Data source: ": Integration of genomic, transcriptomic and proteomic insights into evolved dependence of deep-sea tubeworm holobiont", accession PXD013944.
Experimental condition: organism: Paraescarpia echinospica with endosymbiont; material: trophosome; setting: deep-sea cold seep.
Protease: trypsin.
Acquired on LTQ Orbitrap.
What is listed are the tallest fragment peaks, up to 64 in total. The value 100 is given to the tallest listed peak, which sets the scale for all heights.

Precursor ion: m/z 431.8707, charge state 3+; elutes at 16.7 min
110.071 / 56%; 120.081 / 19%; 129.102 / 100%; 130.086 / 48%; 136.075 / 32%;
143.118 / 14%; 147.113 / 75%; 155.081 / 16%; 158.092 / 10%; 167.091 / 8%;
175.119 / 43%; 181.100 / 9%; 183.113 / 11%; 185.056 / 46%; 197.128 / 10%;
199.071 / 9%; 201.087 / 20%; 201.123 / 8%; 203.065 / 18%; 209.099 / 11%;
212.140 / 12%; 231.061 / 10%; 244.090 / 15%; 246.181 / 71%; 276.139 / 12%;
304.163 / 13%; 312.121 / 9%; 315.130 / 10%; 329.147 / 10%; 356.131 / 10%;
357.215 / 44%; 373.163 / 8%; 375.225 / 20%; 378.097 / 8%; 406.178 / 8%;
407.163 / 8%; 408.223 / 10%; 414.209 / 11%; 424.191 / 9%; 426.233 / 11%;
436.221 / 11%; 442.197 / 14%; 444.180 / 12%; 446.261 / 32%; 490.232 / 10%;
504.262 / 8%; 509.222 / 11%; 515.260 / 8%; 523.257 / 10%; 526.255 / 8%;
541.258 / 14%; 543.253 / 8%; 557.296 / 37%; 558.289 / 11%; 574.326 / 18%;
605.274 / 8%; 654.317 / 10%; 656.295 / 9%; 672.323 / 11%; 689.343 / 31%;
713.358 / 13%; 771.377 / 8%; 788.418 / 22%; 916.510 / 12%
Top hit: DDM(ox)KVDQAEVK
Reliability: near certain, 99%
Formula: C52H88N14O22S
Monoisotopic mass: 1292.5918 Da
Mass error: -1.2 ppm
Intensity explained: 51%
Residues the ladder does not order: none
Interpreted peaks:
129.102 → y1-H2O
130.086 → y1-NH3
147.113 → y1
203.065 → a2
231.061 → b2
246.181 → y2
315.130 → internal DQA
329.147 → internal QAE
357.215 → y3-H2O
375.225 → y3
378.097 → b3
442.197 → b4-CH4SO
446.261 → y4
490.232 → internal DM(ox)KV
541.258 → b5-CH4SO
557.296 → y5-NH3
574.326 → y5
672.323 → y6-NH3
689.343 → y6
788.418 → y7
916.510 → y8